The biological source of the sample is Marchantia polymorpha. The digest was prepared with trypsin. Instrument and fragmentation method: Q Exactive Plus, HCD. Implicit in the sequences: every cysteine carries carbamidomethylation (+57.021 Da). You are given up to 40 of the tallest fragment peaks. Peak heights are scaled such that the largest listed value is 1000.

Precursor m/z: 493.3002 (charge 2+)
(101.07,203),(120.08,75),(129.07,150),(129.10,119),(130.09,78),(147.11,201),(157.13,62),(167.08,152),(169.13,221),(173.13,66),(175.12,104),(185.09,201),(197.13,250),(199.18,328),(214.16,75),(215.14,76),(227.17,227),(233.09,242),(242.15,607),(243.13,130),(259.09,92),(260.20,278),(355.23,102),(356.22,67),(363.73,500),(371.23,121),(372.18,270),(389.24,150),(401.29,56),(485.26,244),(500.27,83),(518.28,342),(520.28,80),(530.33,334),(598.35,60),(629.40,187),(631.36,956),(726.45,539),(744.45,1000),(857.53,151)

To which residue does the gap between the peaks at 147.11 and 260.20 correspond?
The gap equals 113.09 and corresponds to leucine or isoleucine (L/I), which has a residue mass of 113.08.

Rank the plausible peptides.
- GAILIEELK: confident

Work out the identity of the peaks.
147.11 -> y1 | 260.20 -> y2 | 389.24 -> y3 | 518.28 -> y4 | 631.36 -> y5 | 744.45 -> y6 | 857.53 -> y7 | 129.07 -> b2 | 242.15 -> b3 | 355.23 -> b4 | 129.10 -> y1-H2O | 130.09 -> y1-NH3 | 371.23 -> y3-H2O | 500.27 -> y4-H2O | 101.07 -> a2 | 214.16 -> a3 | 199.18 -> IL-CO internal | 215.14 -> IE-CO internal | 227.17 -> IL internal | 243.13 -> IE internal | 259.09 -> EE internal | 356.22 -> LIE internal | 372.18 -> IEE internal | 485.26 -> LIEE internal

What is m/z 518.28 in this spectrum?
m/z 518.28 corresponds to y4, i.e. the last 4 residues (EELK), charge 1+.

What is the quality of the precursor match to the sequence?
Calculation gives m/z 493.3001, hence an error of +0.3 ppm.

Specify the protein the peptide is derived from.
histidine--tRNA ligase (Mp_3g01430, A0AAF6AWB2), residues 1493 to 1501; the same sequence is also encoded elsewhere (other genes: 29).

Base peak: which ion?
The peak at m/z 744.45 belongs to y6, i.e. the last 6 residues (LIEELK), charge 1+.